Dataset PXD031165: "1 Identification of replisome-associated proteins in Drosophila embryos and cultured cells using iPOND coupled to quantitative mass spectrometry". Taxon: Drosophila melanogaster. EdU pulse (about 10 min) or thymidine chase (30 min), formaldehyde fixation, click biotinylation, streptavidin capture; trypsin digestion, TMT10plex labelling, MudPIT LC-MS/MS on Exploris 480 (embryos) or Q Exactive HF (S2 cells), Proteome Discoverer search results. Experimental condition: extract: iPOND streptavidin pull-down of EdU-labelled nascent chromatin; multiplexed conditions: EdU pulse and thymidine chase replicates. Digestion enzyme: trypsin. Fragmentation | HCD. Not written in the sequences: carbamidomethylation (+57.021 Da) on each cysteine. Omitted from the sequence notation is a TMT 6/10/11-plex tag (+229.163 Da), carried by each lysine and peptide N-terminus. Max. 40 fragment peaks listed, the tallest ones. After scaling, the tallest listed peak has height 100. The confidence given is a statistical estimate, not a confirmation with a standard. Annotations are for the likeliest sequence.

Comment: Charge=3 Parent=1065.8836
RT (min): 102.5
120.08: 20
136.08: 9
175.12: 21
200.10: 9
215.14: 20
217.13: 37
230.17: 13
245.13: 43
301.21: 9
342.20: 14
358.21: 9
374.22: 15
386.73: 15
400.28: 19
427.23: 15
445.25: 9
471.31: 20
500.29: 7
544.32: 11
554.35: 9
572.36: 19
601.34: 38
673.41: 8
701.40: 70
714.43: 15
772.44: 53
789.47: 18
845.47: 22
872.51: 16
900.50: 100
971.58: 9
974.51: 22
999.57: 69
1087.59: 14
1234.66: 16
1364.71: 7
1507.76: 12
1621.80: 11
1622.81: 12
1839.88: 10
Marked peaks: y1 = 175.12 | y4 = 374.22 | y6 = 544.32 | y7 = 601.34 | y8 = 714.43 | y9 = 845.47 | y10 = 974.51 | y11 = 1087.59 | y12 = 1234.66 | y15 = 1507.76 | y16 = 1621.80 | y18 = 1839.88 | b1 = 301.21 | b2 = 400.28 | b3 = 471.31 | b4 = 572.36 | b5 = 701.40 | b6 = 772.44 | b7 = 900.50 | b8 = 999.57 | b4-18 = 554.35 | a5 = 673.41 | a7 = 872.51 | a8 = 971.58 | int AQ = 200.10 | int PF-28 = 217.13 | int PF = 245.13 | int PFL = 358.21 | int PFLS = 445.25 | immonium F = 120.08 | cleaved tag = 230.17 | y16 iso1 = 1622.81
Matches: {"AVATEAQVPFLSMNGSEFIEMIGGLGAAR": "99%"}
Modified residues: only the fixed ones
Molecular formula: C138[13C]4H228N35[15N]O43S2
Theoretical neutral mass: 3194.6307 Da
Cleavages seen: 20 of 28
From protein: EG:100G10.7 protein (Spg7, O76867)
Position in protein: 393-421
Species: Drosophila melanogaster
Observed mass: 3194.629 Da